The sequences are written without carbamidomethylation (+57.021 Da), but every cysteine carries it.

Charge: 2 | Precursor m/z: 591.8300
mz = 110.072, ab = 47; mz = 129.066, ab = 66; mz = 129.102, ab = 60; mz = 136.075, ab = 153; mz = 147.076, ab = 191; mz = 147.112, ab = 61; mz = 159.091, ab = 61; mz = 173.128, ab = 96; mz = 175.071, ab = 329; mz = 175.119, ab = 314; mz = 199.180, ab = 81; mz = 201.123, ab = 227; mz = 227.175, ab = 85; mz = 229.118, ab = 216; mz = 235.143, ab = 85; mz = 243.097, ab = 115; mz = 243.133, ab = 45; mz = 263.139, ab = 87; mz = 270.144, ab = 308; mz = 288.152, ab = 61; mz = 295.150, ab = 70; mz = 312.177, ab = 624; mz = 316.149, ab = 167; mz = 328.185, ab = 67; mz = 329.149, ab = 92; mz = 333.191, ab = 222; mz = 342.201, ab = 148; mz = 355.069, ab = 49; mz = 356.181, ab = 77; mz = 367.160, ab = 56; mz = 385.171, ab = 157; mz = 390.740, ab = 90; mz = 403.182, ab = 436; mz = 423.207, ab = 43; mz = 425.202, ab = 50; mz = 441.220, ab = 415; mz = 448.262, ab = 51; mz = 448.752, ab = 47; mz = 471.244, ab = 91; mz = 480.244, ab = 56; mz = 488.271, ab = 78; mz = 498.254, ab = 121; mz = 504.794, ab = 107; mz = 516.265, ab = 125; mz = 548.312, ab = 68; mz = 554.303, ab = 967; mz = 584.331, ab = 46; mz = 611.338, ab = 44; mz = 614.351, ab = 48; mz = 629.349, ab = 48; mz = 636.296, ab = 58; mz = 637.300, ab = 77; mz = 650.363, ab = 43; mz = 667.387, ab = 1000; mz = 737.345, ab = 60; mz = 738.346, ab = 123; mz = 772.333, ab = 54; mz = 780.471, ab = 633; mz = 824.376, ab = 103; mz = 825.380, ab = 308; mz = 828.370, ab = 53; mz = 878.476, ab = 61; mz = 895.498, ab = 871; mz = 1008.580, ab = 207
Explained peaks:
  175.119 y(1) +R
  312.177 y(2) +H
  441.220 y(3) +E
  554.303 y(4) +L
  667.387 y(5) +L
  780.471 y(6) +L
  390.740 y(6)++
  895.498 y(7) +D
  1008.580 y(8) +L
  504.794 y(8)++
  548.312 y(9)++ +S
  175.071 b(2) +SS
  288.152 b(3) +L
  403.182 b(4) +D
  516.265 b(5) +L
  629.349 b(6) +L
  295.150 y(2)-NH3
  423.207 y(3)-H2O
  650.363 y(5)-NH3
  878.476 y(7)-NH3
  270.144 b(3)-H2O
  385.171 b(4)-H2O
  498.254 b(5)-H2O
  611.338 b(6)-H2O
  147.076 a(2)
  488.271 a(5)
  173.128 int(SL-CO)
  199.180 int(LL-CO)
  201.123 int(SL)
  227.175 int(LL)
  229.118 int(LD)
  243.133 int(LE)
  316.149 int(SLD)
  342.201 int(LDL)
  110.072 H immonium
Potential peptides:
1. SSLDLLLEHR - 0.90
Modified residues: none; Monoisotopic mass: 1181.6404 Da; Precursor error: +4.2 ppm; Intensity explained: 77%; Cleavages seen: 9 of 9; Measured neutral mass: 1181.645 Da

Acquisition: The sample material stems from Homo sapiens. Fragmented using HCD.